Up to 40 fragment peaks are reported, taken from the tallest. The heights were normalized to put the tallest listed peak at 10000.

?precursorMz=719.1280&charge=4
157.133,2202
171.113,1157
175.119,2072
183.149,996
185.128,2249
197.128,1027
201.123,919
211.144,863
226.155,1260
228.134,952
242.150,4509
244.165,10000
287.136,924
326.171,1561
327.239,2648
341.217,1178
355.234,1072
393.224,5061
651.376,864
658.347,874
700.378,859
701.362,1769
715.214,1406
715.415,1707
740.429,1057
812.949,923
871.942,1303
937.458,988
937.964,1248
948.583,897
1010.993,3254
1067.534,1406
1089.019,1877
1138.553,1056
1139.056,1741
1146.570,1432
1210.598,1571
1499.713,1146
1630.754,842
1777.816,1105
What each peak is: y2 +PK (244.165), y15++ (871.942), y17++ +FM (1010.993), y18++ +I (1067.534), y20++ +SA (1146.570), y22++ +GA (1210.598), b2 +LA (185.128), b3 +G (242.150), b4 +I (355.234), b9 (740.429), y2-H2O (226.155), b8-H2O (651.376), a2 (157.133), a4 (327.239), int. GI (171.113), int. VGA (228.134), int. GASA (287.136), int. AGIV (341.217)
Sequence: LAGIVGASAIFMGAYC(+57.02)KYVLKDVSDPK - 90%
Precursor error: -1.3 ppm
Explained intensity: 56%
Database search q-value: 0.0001
Stretches of unproven order: L1-A2, G6-A7, S8-A9, F11-M12, G13-D25, P26-K27

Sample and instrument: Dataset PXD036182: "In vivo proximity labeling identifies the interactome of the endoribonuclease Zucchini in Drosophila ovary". Species sampled: Drosophila melanogaster. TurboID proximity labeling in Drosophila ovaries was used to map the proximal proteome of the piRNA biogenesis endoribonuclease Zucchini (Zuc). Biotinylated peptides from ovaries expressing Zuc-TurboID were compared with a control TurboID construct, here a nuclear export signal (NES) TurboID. Proteolysis: trypsin. The instrument was Orbitrap Eclipse, and the fragmentation method was HCD.